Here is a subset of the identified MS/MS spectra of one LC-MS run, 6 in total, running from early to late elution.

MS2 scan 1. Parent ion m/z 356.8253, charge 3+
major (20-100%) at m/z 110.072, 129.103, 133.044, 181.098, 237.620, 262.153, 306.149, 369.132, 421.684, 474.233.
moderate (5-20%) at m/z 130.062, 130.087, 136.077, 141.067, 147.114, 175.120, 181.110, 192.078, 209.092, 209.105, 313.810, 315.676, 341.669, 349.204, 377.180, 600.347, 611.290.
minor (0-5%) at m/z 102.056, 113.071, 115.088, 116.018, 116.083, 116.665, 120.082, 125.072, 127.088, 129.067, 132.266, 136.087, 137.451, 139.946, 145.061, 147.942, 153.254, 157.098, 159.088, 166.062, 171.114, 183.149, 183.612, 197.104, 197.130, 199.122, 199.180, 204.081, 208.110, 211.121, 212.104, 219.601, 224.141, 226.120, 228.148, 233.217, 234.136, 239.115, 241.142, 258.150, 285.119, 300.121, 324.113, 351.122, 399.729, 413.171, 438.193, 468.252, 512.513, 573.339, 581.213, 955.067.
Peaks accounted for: 102.056 is a1, 110.072 is Imm-H, 133.044 is Imm-C(cam), 175.120 is y1, 181.110 is AH-CO internal, 209.092 is b2-H2O, 209.105 is AH internal, 237.620 is y4²⁺, 262.153 is y2, 300.121 is PN[Deamidated]S internal, 306.149 is y5²⁺, 313.810 is y8³⁺, 341.669 is y6²⁺, 369.132 is C[Carbamidomethyl]AH internal, 377.180 is y3, 413.171 is y7-NH3²⁺, 421.684 is y7²⁺, 474.233 is y4, 611.290 is y5
Call: EPC[Carbamidomethyl]AHPN[Deamidated]SR - 99%
Chemical formula: C42H65N15O16S
Error: +8.1 ppm
Neutral mass: 1067.454 Da
Order not fixed by the main ion series: none

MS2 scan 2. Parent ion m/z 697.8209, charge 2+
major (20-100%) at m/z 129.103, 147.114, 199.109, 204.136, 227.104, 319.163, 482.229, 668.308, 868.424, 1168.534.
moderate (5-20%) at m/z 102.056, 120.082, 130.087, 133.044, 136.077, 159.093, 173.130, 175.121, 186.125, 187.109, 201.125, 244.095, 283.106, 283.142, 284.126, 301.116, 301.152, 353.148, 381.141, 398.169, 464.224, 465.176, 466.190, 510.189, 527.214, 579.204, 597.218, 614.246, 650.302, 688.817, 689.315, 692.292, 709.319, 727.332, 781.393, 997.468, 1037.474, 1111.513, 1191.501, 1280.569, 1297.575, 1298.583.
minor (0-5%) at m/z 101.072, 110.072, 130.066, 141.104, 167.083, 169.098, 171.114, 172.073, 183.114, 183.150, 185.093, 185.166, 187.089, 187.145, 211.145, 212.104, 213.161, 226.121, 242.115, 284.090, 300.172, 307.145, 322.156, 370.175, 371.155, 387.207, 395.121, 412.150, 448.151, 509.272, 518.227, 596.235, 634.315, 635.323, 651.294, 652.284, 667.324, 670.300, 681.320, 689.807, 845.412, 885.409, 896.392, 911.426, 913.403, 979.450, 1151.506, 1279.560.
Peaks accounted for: 102.056 is Imm-E, 129.103 is y1-H2O, 130.087 is y1-NH3, 136.077 is Imm-Y, 147.114 is y1, 159.093 is Imm-W, 172.073 is GN internal, 173.130 is SI-CO internal, 183.114 is SI-H2O internal, 186.125 is y2-H2O, 187.109 is y2-NH3, 199.109 is a2, 201.125 is SI internal, 204.136 is y2, 227.104 is b2, 244.095 is NE internal, 283.106 is EGN-H2O internal, 284.126 is b3, 300.172 is IW internal, 301.116 is EGN internal, 301.152 is y3-H2O, 319.163 is y3, 370.175 is a4, 381.141 is b4-NH3, 387.207 is SIW internal, 398.169 is b4, 465.176 is WYN[Deamidated] internal, 482.229 is y4, 510.189 is b5-NH3, 527.214 is b5, 596.235 is b6-H2O, 597.218 is b6-NH3, 614.246 is b6, 668.308 is y5, 688.817 is p-H2O²⁺, 689.315 is p-H2O²⁺ iso1, 709.319 is b7-H2O, 727.332 is b7, 781.393 is y6, 868.424 is y7, 896.392 is b8-NH3, 913.403 is b8, 979.450 is y8-H2O, 997.468 is y8, 1111.513 is y9, 1151.506 is y10-NH3, 1168.534 is y10, 1191.501 is b10, 1279.560 is y11-H2O, 1297.575 is y11, 1298.583 is y11 iso1
Call: PEGNESIWYN[Deamidated]GK - 99%
Chemical formula: C62H87N15O22
Error: +8.8 ppm
Neutral mass: 1393.627 Da
Order not fixed by the main ion series: none

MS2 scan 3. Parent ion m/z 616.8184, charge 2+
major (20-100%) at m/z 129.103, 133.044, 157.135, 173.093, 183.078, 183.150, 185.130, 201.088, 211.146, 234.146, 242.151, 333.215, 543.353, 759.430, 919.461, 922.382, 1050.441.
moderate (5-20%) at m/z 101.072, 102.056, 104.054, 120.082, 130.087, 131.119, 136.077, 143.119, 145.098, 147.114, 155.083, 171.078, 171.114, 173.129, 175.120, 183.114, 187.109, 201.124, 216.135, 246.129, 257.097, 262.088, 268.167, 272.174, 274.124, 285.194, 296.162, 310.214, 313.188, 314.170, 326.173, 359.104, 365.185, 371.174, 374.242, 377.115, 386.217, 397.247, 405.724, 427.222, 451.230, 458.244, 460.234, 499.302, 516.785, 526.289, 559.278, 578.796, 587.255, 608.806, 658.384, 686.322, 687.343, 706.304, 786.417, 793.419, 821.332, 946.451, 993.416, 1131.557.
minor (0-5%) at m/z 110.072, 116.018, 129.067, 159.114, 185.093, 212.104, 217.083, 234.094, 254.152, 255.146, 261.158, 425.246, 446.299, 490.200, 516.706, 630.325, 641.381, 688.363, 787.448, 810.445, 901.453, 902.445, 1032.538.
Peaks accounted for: 102.056 is a1, 129.103 is y1-H2O, 130.087 is y1-NH3, 133.044 is Imm-C(cam), 147.114 is y1, 157.135 is AI-CO internal, 159.114 is VS-CO internal, 173.093 is a2, 183.078 is b2-H2O, 183.150 is PL-CO internal, 185.130 is AI internal, 187.109 is VS internal, 201.088 is b2, 211.146 is PL internal, 216.135 is y2-H2O, 217.083 is TD internal, 234.094 is C[Carbamidomethyl]T-CO internal, 234.146 is y2, 246.129 is IC[Carbamidomethyl]-CO internal, 262.088 is C[Carbamidomethyl]T internal, 274.124 is IC[Carbamidomethyl] internal, 296.162 is b3-H2O, 310.214 is PLV internal, 314.170 is b3, 326.173 is DPL internal, 333.215 is y3, 359.104 is C[Carbamidomethyl]TD-H2O internal, 377.115 is C[Carbamidomethyl]TD internal, 397.247 is PLVS internal, 427.222 is TDPL internal, 446.299 is y4, 451.230 is y8-H2O²⁺, 460.234 is y8²⁺, 490.200 is IC[Carbamidomethyl]TD internal, 543.353 is y5, 658.384 is y6, 759.430 is y7, 901.453 is y8-H2O, 919.461 is y8, 1032.538 is y9
Call: EAIC[Carbamidomethyl]TDPLVSK - 99%
Chemical formula: C52H89N13O19S
Error: +8.4 ppm
Neutral mass: 1231.622 Da
Order not fixed by the main ion series: E1-A2

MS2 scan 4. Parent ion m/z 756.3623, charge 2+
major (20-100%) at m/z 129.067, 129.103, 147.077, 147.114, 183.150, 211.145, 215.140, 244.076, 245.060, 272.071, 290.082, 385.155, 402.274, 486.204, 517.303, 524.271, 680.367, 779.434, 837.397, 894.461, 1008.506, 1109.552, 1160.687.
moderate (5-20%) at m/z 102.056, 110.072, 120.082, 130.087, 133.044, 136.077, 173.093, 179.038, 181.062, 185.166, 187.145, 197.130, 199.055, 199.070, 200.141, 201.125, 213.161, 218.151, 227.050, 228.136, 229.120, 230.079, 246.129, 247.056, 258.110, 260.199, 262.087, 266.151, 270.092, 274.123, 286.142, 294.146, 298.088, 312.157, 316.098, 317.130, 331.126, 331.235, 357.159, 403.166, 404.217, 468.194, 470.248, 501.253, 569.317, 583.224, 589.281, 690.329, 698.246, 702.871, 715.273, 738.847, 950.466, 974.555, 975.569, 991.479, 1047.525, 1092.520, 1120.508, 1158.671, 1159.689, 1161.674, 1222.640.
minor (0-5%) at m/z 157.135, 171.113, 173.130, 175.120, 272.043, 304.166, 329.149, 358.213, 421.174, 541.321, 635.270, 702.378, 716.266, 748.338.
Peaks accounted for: 102.056 is a1, 129.103 is y1-H2O, 130.087 is y1-NH3, 133.044 is Imm-C(cam), 136.077 is Imm-Y, 147.114 is y1, 258.110 is DAA internal, 260.199 is y2, 262.087 is a2, 272.071 is b2-H2O, 290.082 is b2, 329.149 is NDV internal, 331.126 is TND internal, 331.235 is y3, 385.155 is b3-H2O, 402.274 is y4, 403.166 is b3, 421.174 is YDAA internal, 486.204 is b4-H2O, 517.303 is y5, 680.367 is y6, 715.273 is b6-H2O, 716.266 is b6-NH3, 779.434 is y7, 894.461 is y8, 991.479 is y9-NH3, 1008.506 is y9, 1092.520 is y10-NH3, 1109.552 is y10, 1222.640 is y11
Call: EC[Carbamidomethyl]LTNDVYDAALK - 99%
Chemical formula: C64H102N16O24S
Error: +8.4 ppm
Neutral mass: 1510.710 Da
Order not fixed by the main ion series: E1-C2

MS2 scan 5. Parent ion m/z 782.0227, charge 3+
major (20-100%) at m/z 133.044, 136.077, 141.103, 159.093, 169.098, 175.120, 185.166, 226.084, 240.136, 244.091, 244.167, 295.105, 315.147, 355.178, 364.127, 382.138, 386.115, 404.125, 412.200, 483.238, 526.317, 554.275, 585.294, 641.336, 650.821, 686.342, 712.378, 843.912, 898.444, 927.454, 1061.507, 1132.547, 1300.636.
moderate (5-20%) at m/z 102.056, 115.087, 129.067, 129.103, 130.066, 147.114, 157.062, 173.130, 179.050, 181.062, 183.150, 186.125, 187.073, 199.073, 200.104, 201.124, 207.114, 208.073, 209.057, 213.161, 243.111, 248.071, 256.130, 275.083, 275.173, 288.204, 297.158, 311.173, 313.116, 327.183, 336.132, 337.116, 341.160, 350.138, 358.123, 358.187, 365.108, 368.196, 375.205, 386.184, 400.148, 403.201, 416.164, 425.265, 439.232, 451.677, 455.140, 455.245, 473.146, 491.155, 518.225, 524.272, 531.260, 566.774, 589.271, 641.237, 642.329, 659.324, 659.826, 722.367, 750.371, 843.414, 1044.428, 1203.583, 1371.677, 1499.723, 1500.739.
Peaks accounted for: 102.056 is a1, 129.067 is GA internal, 133.044 is Imm-C(cam), 136.077 is Imm-Y, 141.103 is PA-CO internal, 159.093 is Imm-W, 169.098 is PA internal, 175.120 is y1, 187.073 is DA internal, 200.104 is GAA internal, 226.084 is b2-H2O, 240.136 is AAP internal, 244.091 is b2, 248.071 is C[Carbamidomethyl]S internal, 256.130 is SPA internal, 275.083 is NC[Carbamidomethyl] internal, 288.204 is y2, 297.158 is GAAP internal, 311.173 is AAPA internal, 315.147 is AWG internal, 350.138 is AYD internal, 355.178 is PAW internal, 386.115 is b3-H2O, 386.184 is AWGA internal, 403.201 is PAAY internal, 404.125 is b3, 412.200 is PAWG internal, 416.164 is C[Carbamidomethyl]SPA internal, 425.265 is y3, 473.146 is b4-H2O, 483.238 is PAWGA internal, 491.155 is b4, 518.225 is PAAYD internal, 526.317 is y4, 531.260 is y9²⁺, 554.275 is PAWGAA internal, 566.774 is y10²⁺, 641.237 is b6-H2O, 641.336 is y5, 650.821 is y12²⁺, 686.342 is y13²⁺, 712.378 is y6, 750.371 is y15²⁺, 843.414 is y16²⁺, 843.912 is y16²⁺ iso1, 898.444 is y8, 927.454 is y18²⁺, 1044.428 is b10, 1061.507 is y9, 1132.547 is y10, 1203.583 is y11, 1300.636 is y12, 1371.677 is y13, 1499.723 is y15, 1500.739 is y15 iso1
Call: ENC[Carbamidomethyl]SPAWGAAPAAYDAADTHLR - 99%
Chemical formula: C100H146N30O34S
Error: +5.3 ppm
Neutral mass: 2343.046 Da
Order not fixed by the main ion series: E1-N2, P5-A6, G8-A9, D15-A16

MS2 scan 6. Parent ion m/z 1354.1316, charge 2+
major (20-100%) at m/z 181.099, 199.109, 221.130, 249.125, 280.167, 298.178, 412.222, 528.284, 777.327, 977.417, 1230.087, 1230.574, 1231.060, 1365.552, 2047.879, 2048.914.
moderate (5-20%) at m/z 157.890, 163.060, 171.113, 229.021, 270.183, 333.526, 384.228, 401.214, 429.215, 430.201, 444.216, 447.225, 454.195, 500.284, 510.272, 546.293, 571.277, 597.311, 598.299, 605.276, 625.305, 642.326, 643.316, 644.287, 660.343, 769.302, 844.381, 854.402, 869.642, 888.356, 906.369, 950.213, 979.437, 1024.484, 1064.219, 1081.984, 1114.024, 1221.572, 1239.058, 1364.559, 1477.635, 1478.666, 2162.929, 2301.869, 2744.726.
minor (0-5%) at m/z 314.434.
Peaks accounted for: 221.130 is a2, 249.125 is b2, 280.167 is PTV-H2O internal, 298.178 is PTV internal, 412.222 is PTVN internal, 429.215 is b4-H2O, 447.225 is b4, 528.284 is b5-H2O, 546.293 is b5, 571.277 is PSTGEV internal, 605.276 is y5, 642.326 is b6-H2O, 643.316 is b6-NH3, 660.343 is b6, 777.327 is y7, 844.381 is y15-H2O²⁺, 888.356 is y8-H2O, 906.369 is y8, 977.417 is y9, 1221.572 is y23-NH3²⁺, 1230.087 is y23²⁺, 1364.559 is y12, 1477.635 is y13, 2047.879 is y19
Call: TFPTVNPSTGEVIC[Carbamidomethyl]QVAEGDKEDVD - 90%
Chemical formula: C114H179N29O45S
Error: +5.8 ppm
Neutral mass: 2706.249 Da
Order not fixed by the main ion series: T1-F2, P3-T4, P7-V12, C14-V16, G19-D20, K21-D25

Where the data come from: Sample origin: Homo sapiens. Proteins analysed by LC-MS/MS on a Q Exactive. Sample details: method: Q Exactive, LC-MS/MS. Tandem mass spectra were obtained by HCD.